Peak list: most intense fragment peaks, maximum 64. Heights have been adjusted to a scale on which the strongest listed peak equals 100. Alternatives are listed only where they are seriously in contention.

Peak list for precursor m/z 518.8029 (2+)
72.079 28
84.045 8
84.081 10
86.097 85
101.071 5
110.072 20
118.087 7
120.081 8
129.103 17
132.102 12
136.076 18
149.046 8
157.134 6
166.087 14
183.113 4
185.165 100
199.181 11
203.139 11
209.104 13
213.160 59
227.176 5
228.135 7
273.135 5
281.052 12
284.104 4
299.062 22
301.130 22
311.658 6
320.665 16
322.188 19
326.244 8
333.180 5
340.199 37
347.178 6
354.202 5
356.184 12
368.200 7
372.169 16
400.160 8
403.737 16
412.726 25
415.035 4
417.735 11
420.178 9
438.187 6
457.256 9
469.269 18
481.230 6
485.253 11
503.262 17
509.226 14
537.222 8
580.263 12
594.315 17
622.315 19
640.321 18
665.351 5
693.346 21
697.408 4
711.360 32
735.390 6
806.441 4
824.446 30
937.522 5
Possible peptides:
#1 VLLAHYHAL [high]
Molecular formula: C50H77N13O11
Calculated monoisotopic mass: 1035.5866 Da
Share of listed intensity explained: 69%
Cleavages seen: 8 of 8
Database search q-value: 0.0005
Protein match: Sestrin-3 (SESN3, P58005)
Organism: Homo sapiens
Neutral mass: 1035.591 Da
Ion assignments:
* 72.079 = imm. V
* 86.097 = imm. L/I
* 110.072 = imm. H
* 132.102 = y1
* 136.076 = imm. Y
* 185.165 = a2
* 199.181 = internal-LL-CO
* 203.139 = y2
* 209.104 = internal-AH
* 213.160 = b2
* 227.176 = internal-LL
* 273.135 = internal-HY-CO
* 301.130 = internal-HY
* 320.665 = y5++
* 322.188 = y3-H2O
* 326.244 = b3
* 340.199 = y3
* 356.184 = y6++
* 372.169 = internal-AHY
* 412.726 = y7++
* 417.735 = b7++
* 438.187 = internal-HYH
* 469.269 = y8++
* 485.253 = y4-H2O
* 503.262 = y4
* 509.226 = internal-AHYH
* 640.321 = y5
* 697.408 = b6
* 711.360 = y6
* 824.446 = y7
* 937.522 = y8

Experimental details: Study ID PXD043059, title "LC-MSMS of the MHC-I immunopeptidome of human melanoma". Material from Homo sapiens was analysed. The workflow contained no protease digestion step. The instrument in this experiment was orbitrap.